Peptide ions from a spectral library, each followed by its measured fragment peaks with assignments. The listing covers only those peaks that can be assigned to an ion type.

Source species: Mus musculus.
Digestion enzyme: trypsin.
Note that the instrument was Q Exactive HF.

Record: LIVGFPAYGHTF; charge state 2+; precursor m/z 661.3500
-----
199.1803/100 "a2"
792.3673/61 "y7"
227.1752/49 "b2"
774.3561/31 "y7-H2O"
120.0808/30 "imm(F)"
526.2407/22 "internal PAYGH"
386.1815/20 "y3-H2O"
624.2773/14 "y5"
304.1653/13 "internal VGF"
404.1914/13 "y3"
195.0874/13 "internal GH"
443.2029/13 "y4-H2O"
110.0715/12 "imm(H)"
606.2686/11 "y5-H2O"
627.2869/10 "internal PAYGHT"
239.1137/9 "internal HT"
996.4553/9 "y9"
270.1805/8 "internal IVG"
461.2123/8 "y4"
358.1499/7 "internal YGH"
296.1348/6 "internal GHT"
136.0757/6 "imm(Y)"
677.3031/6 "y6-H2O"
459.1977/6 "internal YGHT"
169.0974/5 "internal PA"
695.3126/5 "y6"
383.2639/4 "b4"
417.2469/4 "internal IVGF"
213.1590/4 "internal IV"
1095.5178/4 "y10"
387.6790/4 "y7-H2O++"
185.1644/4 "internal IV-CO"
389.1818/3 "internal PAYG"
278.1237/3 "internal GHT-H2O"
141.1016/3 "internal PA-CO"
129.1023/3 "internal VG-CO"
157.0967/3 "internal VG"
429.1873/3 "internal AYGH"
267.1325/3 "y2"
205.0966/3 "internal GF"
939.4308/2 "y8"
-----
Posterior probability: 0.99